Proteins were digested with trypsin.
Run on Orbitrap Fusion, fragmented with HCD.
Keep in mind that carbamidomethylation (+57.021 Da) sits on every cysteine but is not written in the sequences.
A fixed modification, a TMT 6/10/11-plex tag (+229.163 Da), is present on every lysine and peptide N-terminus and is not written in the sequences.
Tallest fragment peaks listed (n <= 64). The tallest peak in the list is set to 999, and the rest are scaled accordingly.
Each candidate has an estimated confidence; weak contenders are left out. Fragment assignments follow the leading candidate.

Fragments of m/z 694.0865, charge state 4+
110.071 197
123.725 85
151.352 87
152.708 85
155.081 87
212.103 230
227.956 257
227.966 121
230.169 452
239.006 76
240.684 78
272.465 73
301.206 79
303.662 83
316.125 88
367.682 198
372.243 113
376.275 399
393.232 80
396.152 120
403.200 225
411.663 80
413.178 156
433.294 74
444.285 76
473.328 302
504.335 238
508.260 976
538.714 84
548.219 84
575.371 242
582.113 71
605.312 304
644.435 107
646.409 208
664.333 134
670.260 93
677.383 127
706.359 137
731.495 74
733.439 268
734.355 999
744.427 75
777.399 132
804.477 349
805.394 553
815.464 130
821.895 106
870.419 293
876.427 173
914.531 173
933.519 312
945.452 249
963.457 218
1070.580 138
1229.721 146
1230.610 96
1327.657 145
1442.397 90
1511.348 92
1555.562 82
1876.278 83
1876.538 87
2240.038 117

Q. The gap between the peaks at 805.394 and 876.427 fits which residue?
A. Here the gap is 71.033, a match for alanine (A) with its residue mass of 71.037.

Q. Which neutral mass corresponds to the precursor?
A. That works out to 2772.317 Da: (m/z − 1.00728) × 4.

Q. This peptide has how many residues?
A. 23 residues long.

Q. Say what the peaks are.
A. 110.071 Imm-H | 155.081 PG internal | 212.103 NP internal | 230.169 tag ion | 316.125 GSGN internal | 376.275 y1 | 393.232 b1 | 413.178 PGSGN internal | 504.335 y2 | 508.260 b2 | 575.371 y3 | 605.312 b3 | 646.409 y4 | 664.333 y10++ | 706.359 a4 | 733.439 y5 | 734.355 b4 | 777.399 a5 | 804.477 y6 | 805.394 b5 | 821.895 y14++ | 870.419 y15++ | 876.427 b6 | 933.519 y7 | 945.452 b7-H2O | 963.457 b7 | 1070.580 y8 | 1230.610 y9 | 1327.657 y10

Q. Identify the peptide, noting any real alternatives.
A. YDPEAASAPGSGNPCHEASAAQK (prob. 99%)

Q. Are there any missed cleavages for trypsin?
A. No.

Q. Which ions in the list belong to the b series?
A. b1, b2, b3, b4, b5, b6 and b7.

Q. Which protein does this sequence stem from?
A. Dermcidin (DCD, P81605, Homo sapiens), residues 20 to 42.